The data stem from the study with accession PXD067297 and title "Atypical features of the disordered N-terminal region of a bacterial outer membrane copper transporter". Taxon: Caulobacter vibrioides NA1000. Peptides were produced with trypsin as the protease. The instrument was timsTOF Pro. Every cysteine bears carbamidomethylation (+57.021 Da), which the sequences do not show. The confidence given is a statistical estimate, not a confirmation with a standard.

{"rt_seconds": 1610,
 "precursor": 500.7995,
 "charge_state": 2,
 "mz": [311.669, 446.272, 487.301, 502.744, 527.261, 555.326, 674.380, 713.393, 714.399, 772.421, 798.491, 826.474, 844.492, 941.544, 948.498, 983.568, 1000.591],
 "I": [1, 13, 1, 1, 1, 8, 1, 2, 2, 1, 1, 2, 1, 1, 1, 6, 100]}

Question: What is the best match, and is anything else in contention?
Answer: RGILDTGLR, almost certain

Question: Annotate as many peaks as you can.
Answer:
y4	446.272
b5	555.326
y6	674.380
b7	713.393
b8	826.474
y8	844.492
p	1000.591

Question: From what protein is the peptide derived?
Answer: Polyribonucleotide nucleotidyltransferase (pnp, B8GWZ0), residues 309 to 317.

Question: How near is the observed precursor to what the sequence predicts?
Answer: By calculation the m/z is 500.7985, which means an error of +1.9 ppm.

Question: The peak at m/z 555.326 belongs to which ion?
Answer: The peak at m/z 555.326 is b5: the first 5 residues (RGILD), charge 1+.

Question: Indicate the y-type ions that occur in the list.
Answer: y4, y6 and y8.